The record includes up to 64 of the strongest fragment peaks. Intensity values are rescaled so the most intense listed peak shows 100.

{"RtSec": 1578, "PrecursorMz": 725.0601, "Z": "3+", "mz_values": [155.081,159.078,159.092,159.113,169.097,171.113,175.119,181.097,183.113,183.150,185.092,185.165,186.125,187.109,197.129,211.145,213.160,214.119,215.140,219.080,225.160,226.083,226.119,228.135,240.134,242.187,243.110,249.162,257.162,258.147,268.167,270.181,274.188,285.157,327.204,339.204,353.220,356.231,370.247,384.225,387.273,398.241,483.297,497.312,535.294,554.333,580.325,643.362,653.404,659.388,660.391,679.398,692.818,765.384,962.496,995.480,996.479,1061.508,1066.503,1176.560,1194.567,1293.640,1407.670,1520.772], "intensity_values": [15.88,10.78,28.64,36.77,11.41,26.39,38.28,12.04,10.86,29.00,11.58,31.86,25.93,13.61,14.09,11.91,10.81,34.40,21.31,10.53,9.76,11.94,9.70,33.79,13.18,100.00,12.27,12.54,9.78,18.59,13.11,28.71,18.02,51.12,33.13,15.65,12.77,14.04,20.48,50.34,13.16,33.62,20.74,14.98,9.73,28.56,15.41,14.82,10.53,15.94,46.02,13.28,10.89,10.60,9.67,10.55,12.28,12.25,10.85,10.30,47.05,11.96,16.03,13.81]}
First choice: [Carbamidomethyl]-IVGGVAVINVGAATETEMKEK 90%
Mods: carbamidomethylation on the N-terminus | Chemical formula: C93H161N25O32S | Calculated mass: 2172.1460 Da | Cleavages seen: 14 of 20 | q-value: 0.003 | Stretches of unproven order: G11-A12, T14-E15, T16-E17, M18-K21
Peak annotations:
- y4, 535.294
- y6 +TE, 765.384
- y8 +TE, 995.480
- y9 +A, 1066.503
- y11 +GA, 1194.567
- y12 +V, 1293.640
- y13 +N, 1407.670
- y14 +I, 1520.772
- b1 +[Carbamidomethyl]-I, 171.113
- b2 +V, 270.181
- b3 +G, 327.204
- b4 +G, 384.225
- b5 +V, 483.297
- b6 +A, 554.333
- b7 +V, 653.404
- y2-H2O, 258.147
- y11-H2O, 1176.560
- a2, 242.187
- a4, 356.231
- internal VGG, 214.119
- internal GVA, 228.135
- internal GGVA, 285.157
- internal AVIN, 398.241
- y8+i, 996.479

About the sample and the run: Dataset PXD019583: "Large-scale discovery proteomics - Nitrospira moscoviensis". The sample was taken from Nitrospira moscoviensis. Experimental condition: strain: M-1; genome: NZ_CP011801.1; material: cells; medium: NOB mineral salts medium with nitrite; setting: membrane bioreactor, steady state; extract: membrane protein fraction (DDM solubilised). enzyme=trypsin. Run on Q Exactive.